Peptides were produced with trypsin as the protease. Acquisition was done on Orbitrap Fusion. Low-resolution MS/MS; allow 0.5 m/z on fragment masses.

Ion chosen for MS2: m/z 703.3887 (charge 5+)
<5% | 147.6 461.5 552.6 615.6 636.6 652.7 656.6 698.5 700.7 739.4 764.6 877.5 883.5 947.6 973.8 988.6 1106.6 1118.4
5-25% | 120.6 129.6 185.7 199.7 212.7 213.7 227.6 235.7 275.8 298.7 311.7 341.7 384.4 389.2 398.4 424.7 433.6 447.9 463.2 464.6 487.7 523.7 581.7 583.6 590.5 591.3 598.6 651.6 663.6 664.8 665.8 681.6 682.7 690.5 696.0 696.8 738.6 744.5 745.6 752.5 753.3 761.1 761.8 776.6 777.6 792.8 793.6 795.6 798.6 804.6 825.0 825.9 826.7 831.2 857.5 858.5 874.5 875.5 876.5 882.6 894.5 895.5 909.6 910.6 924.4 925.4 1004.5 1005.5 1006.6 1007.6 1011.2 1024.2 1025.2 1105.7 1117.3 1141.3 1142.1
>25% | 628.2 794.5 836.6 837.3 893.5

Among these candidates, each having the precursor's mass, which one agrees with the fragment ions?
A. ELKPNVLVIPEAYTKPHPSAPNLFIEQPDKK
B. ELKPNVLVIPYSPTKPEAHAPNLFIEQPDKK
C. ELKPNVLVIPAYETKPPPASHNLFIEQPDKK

ELKPNVLVIPEAYTKPHPSAPNLFIEQPDKK (A).

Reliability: 99%
Identified fragments: 681.6 is b6, 682.7 is b6 13C, 744.5 is y6, 745.6 is y6 13C, 776.6 is b7-H2O, 777.6 is b7-H2O 13C, 794.5 is b7, 795.6 is b7 13C, 836.6 is y22^3+, 837.3 is b23^3+, 857.5 is y7, 858.5 is y7 13C, 874.5 is y23^3+, 875.5 is b8-H2O, 876.5 is b8-H2O 13C, 893.5 is b8, 894.5 is b8 13C, 909.6 is y16^2+, 973.8 is y17^2+, 1004.5 is y8, 1005.5 is y8 13C, 1006.6 is b9, 1007.6 is b9 13C, 1024.2 is y18^2+, 1105.7 is y19^2+, 1141.3 is y20^2+